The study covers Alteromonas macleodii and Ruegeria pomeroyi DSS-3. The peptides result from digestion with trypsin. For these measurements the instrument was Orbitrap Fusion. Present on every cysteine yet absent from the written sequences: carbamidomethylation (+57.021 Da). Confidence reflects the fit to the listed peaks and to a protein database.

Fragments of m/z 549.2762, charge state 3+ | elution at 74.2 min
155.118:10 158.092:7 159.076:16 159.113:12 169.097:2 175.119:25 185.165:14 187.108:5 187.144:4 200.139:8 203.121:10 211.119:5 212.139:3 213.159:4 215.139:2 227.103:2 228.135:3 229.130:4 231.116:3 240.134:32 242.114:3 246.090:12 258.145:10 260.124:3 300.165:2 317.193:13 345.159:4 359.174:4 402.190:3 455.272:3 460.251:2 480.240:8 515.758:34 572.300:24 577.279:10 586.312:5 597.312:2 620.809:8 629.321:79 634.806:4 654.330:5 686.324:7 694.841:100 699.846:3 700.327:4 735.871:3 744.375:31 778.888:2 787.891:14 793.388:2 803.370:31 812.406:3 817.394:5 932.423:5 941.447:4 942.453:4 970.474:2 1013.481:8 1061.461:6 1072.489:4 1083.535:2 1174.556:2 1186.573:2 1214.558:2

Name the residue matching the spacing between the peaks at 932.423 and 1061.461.
Subtraction gives 129.038, which matches the residue mass of glutamate (E) (129.043).

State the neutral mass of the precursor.
1644.807 Da, obtained as 3 × (m/z − 1.00728).

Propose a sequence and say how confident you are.
IVSATLEDYGHAVDR [0.99]

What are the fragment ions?
y1-NH3 158.09
y1 175.12
a2 185.17
b2 213.16
SAT-H2O internal 242.11
SAT internal 260.12
y4 460.25
y5 597.31
y6 654.33
y7 817.39
y8 932.42
y9 1061.46
y10 1174.56
b11 1186.57
Probable second peptide in the scan: ASVMNIARPEMEAAR/3 at m/z 549.28, with b2 159.08, b3 258.15, y3 317.19, y5 577.28, y7 803.37